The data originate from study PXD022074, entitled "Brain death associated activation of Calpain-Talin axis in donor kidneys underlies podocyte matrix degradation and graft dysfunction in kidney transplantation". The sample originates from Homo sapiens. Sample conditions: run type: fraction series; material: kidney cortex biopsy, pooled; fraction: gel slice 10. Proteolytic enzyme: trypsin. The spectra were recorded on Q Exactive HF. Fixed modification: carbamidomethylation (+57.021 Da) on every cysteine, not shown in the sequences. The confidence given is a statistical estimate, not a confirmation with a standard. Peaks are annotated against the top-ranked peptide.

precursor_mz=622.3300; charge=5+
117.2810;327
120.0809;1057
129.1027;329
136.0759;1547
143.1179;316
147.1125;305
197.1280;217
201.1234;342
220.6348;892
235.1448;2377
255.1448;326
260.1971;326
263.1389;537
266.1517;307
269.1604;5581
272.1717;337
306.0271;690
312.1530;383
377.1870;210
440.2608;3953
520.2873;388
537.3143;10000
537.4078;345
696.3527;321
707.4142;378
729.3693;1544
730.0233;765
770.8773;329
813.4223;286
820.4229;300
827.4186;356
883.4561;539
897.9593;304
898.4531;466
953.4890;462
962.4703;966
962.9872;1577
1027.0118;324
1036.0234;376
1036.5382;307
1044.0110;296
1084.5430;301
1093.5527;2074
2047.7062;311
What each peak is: 272.1717 y2+, 440.2608 y4+, 220.6348 y4++, 537.3143 y5+, 269.1604 y5++, 707.4142 y7+, 263.1389 b2+, 770.8773 b13++, 827.4186 b14++, 962.9872 b17++, 1036.5382 b18++, 255.1448 y2-NH3+, 520.2873 y5-NH3+, 235.1448 a2+, 266.1517 int PPA, 120.0809 imm. F, 136.0759 imm. Y
Top hit: VYEGERPLTKDN[Deamidated]HLLGTFDLTGIPPAPR
Posterior probability: 0.65
Could also be: VYEGERPLTKDNHLLGTFDLTGIPPAPR at M+1, probability 0.05; other, probability 0.30